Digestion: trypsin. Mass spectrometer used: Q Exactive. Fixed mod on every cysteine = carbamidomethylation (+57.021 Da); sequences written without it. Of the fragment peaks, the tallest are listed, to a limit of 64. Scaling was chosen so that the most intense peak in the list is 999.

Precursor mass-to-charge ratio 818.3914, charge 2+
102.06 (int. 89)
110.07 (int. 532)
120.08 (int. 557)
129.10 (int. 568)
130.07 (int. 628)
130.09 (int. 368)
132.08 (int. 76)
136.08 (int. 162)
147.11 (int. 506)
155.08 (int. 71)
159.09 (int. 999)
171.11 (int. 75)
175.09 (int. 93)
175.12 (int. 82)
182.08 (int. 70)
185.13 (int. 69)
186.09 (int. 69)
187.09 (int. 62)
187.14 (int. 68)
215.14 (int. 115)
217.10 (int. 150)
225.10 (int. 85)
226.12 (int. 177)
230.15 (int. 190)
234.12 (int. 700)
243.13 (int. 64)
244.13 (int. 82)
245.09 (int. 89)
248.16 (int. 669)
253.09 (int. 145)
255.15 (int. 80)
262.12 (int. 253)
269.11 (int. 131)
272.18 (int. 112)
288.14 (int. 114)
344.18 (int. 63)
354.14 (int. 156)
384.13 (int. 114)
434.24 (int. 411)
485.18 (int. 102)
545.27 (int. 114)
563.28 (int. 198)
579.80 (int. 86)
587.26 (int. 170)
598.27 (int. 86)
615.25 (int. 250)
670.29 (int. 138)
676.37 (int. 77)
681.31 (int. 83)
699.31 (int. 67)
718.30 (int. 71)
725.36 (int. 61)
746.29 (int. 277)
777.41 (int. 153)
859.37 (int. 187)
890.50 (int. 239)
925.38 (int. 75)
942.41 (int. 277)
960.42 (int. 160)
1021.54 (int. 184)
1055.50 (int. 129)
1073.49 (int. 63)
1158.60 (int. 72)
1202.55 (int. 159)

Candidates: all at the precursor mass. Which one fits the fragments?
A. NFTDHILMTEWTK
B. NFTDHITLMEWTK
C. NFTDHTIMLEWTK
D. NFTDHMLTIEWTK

D
b and y ions matched in the spectrum: 11 for A, 11 for B, 13 for C and 16 for D.

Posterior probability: 99%
Marked peaks: 102.06 imm E | 110.07 imm H | 120.08 imm F | 129.10 y1-H2O+ | 130.09 y1-NH3+ | 147.11 y1+ | 159.09 imm W | 187.14 int. LT-CO | 215.14 int. LT | 225.10 int. DH-CO | 230.15 y2-H2O+ | 234.12 a2+ | 243.13 int. IE | 245.09 b2-NH3+ | 248.16 y2+ | 253.09 int. DH | 262.12 b2+ | 269.11 int. HM | 288.14 int. WT | 344.18 int. TIE | 354.14 int. TDH | 384.13 int. DHM | 434.24 y3+ | 485.18 int. TDHM | 545.27 y4-H2O+ | 563.28 y4+ | 579.80 y9++ | 587.26 a5+ | 615.25 b5+ | 676.37 y5+ | 718.30 a6+ | 746.29 b6+ | 777.41 y6+ | 859.37 b7+ | 890.50 y7+ | 942.41 b8-H2O+ | 960.42 b8+ | 1021.54 y8+ | 1055.50 b9-H2O+ | 1158.60 y9+ | 1202.55 b10+